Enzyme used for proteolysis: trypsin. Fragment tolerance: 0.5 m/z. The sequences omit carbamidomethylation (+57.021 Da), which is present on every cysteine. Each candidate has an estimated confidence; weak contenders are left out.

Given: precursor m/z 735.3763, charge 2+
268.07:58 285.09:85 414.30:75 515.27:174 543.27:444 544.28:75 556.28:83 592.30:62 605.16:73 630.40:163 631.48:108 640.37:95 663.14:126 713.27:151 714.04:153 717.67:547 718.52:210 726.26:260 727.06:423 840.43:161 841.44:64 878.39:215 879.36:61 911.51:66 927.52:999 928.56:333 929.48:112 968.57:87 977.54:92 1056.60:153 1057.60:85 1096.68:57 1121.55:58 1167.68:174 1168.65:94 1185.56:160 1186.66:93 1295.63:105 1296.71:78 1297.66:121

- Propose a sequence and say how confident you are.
  * GAREEPTVQQAQR (prob. 0.99)

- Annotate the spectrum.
  b(3)-NH3 (268.07) | b(3) (285.09) | b(4) (414.30) | a(5) (515.27) | b(5) (543.27) | b(5) isotope (544.28) | y(5) (630.40) | b(6) (640.37) | p-H2O 2+ (726.26) | b(8) (840.43) | b(8) isotope (841.44) | y(8) (927.52) | y(8) isotope (928.56) | b(9) (968.57) | y(9) (1056.60) | y(9) isotope (1057.60) | b(10) (1096.68) | b(11) (1167.68) | b(11) isotope (1168.65) | y(10) (1185.56) | y(10) isotope (1186.66) | b(12) (1295.63) | b(12) isotope (1296.71)

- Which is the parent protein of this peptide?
  Lethal(3)malignant brain tumor-like protein 3 (L3MBTL3, Q96JM7), residues 656 to 668.

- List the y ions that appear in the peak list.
  y5, y8, y9 and y10.